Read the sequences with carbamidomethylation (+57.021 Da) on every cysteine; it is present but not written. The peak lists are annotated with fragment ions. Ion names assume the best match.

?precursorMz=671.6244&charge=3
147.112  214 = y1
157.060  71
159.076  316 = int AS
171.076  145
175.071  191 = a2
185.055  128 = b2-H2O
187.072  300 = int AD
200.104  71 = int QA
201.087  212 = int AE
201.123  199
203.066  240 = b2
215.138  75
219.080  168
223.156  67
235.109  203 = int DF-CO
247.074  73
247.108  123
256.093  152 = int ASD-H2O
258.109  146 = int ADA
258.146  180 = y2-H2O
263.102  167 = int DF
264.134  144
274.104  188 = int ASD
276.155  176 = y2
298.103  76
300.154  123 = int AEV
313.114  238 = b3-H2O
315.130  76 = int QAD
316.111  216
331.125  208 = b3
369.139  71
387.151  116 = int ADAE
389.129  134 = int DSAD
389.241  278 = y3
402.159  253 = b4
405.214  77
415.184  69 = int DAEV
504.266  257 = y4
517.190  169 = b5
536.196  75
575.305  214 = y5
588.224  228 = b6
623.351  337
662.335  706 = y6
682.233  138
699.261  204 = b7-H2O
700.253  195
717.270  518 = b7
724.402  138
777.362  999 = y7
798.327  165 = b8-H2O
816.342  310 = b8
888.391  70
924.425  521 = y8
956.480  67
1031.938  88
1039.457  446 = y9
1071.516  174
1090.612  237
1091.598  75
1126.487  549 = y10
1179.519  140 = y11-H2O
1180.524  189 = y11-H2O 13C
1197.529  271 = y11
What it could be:
- DSQADAEVASDFDSADLEK (confidence 99%)
Mods: none
Precursor error: +1.0 ppm
Matched intensity: 77%
Backbone bonds with an ion: 17 of 18
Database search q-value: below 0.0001
Protein match: LysM domain-containing protein (B9G79_17925, A0A1Z3NCX2)
Position in protein: 33-51
Neutral mass: 2011.851 Da

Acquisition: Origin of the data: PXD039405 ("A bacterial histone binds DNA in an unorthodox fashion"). Sample conditions: organism: Bdellovibrio bacteriovorus; material: cells; extract: whole cell extract; method: Q Exactive, HCD, 120 min gradient. The peptides come from proteins digested with trypsin. The experiment used HCD for fragmentation.